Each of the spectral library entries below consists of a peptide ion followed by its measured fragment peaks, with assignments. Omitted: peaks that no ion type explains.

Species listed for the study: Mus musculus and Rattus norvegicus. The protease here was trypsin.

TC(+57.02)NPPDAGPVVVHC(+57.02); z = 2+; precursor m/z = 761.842
[838.423,1.000] y8
[262.085,0.318] b2
[110.072,0.297] immonium H
[316.107,0.254] y2
[574.282,0.227] y11²⁺
[1051.508,0.182] y10+i
[310.139,0.168] int(PPD)
[1050.504,0.162] y10
[1147.565,0.126] y11
[381.176,0.088] int(PPDA)
[376.129,0.086] b3
[767.386,0.084] y7
[438.196,0.082] int(PPDAG)
[244.093,0.073] int(DAG)
[298.097,0.062] y2-H2O
[710.366,0.051] y6
[525.757,0.048] y10²⁺
[309.156,0.047] int(NPP)
[234.089,0.042] a2
[424.183,0.040] int(NPPD)
[325.185,0.039] int(AGPV)
[179.048,0.037] y1
Chance of being right: 99%

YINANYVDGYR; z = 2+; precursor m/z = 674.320
[136.076,1.000] immonium Y
[249.160,0.805] a2
[1071.484,0.664] y9
[395.204,0.505] y3
[957.440,0.262] y8
[609.300,0.195] y5
[277.154,0.157] b2
[772.362,0.154] y6
[510.226,0.138] y4
[1054.449,0.118] y9-NH3
[391.197,0.088] b3
[158.093,0.087] y1-NH3
[186.088,0.082] int(NA)
[175.119,0.070] y1
Chance of being right: 99%

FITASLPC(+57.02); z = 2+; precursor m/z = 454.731
[276.101,1.000] y2
[179.048,0.436] y1
[120.081,0.381] immonium F
[233.165,0.278] a2
[242.113,0.126] int(TAS-H2O)
[261.160,0.102] b2
[133.043,0.049] immonium C(cam)
[389.183,0.049] y3
[260.124,0.045] int(TAS)
[344.198,0.039] b3-H2O
[173.092,0.039] int(TA)
[362.207,0.028] b3
[615.348,0.027] b6-H2O
[215.139,0.026] int(IT)
[502.265,0.026] b5-H2O
[415.232,0.018] b4-H2O
Chance of being right: 95%